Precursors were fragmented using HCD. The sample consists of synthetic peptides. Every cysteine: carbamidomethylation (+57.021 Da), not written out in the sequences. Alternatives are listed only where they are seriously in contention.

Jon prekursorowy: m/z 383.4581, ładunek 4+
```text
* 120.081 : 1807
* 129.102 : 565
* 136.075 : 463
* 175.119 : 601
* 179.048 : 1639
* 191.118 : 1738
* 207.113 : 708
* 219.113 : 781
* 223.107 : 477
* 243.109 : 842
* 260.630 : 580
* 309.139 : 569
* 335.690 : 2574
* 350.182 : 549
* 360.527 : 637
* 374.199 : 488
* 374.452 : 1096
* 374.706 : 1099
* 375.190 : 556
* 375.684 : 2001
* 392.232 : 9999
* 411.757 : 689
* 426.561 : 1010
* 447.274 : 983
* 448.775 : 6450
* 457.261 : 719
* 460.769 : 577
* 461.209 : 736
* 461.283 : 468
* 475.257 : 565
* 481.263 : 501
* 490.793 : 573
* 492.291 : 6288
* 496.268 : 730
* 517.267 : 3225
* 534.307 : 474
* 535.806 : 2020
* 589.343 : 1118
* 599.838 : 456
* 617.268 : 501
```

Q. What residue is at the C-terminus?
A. Arginine, i.e. R.

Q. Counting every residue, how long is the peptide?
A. 13 residues long.

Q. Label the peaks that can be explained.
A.
ion	m/z
F immonium	120.081
y1	175.119
a2	191.118
b2	219.113
internal NQ	243.109
y5²⁺	335.690
y6²⁺	392.232
y7²⁺	448.775
b4	461.209
y8²⁺	492.291
y9²⁺	535.806
y10²⁺	599.838
b6-H2O	617.268

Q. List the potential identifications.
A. AFNQSSILTTHRR
Match confidence: 99%
Close rivals: n/a

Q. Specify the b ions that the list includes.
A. b2 and b4.